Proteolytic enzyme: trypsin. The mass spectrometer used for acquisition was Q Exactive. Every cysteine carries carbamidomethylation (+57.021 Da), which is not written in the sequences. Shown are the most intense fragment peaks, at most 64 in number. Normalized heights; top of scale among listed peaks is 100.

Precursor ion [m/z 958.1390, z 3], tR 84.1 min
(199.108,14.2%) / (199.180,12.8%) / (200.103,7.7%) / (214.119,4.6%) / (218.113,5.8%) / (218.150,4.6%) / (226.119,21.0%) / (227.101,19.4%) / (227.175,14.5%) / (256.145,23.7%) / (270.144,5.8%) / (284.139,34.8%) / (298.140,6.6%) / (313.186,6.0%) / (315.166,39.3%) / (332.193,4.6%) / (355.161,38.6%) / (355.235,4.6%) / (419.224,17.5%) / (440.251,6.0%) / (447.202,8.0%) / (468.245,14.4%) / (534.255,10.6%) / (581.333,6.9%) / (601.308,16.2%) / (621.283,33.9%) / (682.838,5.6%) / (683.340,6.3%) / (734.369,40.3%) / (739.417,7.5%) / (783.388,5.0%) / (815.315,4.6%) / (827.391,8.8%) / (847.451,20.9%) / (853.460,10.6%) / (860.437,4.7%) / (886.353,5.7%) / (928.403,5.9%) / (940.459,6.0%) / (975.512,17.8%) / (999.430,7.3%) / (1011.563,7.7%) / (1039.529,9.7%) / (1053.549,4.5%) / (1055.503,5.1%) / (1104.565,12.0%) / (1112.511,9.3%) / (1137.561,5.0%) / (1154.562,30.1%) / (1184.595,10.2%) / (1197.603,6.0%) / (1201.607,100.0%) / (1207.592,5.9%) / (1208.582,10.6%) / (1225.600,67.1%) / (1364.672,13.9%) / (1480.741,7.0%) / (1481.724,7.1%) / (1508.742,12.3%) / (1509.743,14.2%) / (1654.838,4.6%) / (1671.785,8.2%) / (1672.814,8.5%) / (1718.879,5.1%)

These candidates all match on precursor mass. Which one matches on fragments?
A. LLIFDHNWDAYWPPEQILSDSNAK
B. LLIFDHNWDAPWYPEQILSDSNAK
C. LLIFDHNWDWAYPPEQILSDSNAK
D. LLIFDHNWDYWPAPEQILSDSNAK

Pick B, LLIFDHNWDAPWYPEQILSDSNAK. Matching the b and y ions to the spectrum gives 18 for A, 21 for B, 17 for C and 17 for D.

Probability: 0.99
Assigned peaks: PE-CO internal (199.108), a2 (199.180), y2 (218.150), PE internal (227.101), b2 (227.175), PW-CO internal (256.145), PW internal (284.139), y3-NH3 (315.166), y3 (332.193), PEQ internal (355.161), QIL internal (355.235), y4 (419.224), PWY internal (447.202), PEQI internal (468.245), y5 (534.255), PEQIL internal (581.333), y11(2+) (601.308), y6 (621.283), y12(2+) (682.838), y12(2+) 13C (683.340), y7 (734.369), b6 (739.417), b13-H2O(2+) (827.391), y8 (847.451), b7 (853.460), y9 (975.512), b8 (1039.529), y10 (1104.565), b9 (1154.562), a10 (1197.603), y11 (1201.607), b10-H2O (1207.592), b10-NH3 (1208.582), b10 (1225.600), y12 (1364.672), a12 (1480.741), b12 (1508.742), b12 13C (1509.743), b13 (1671.785)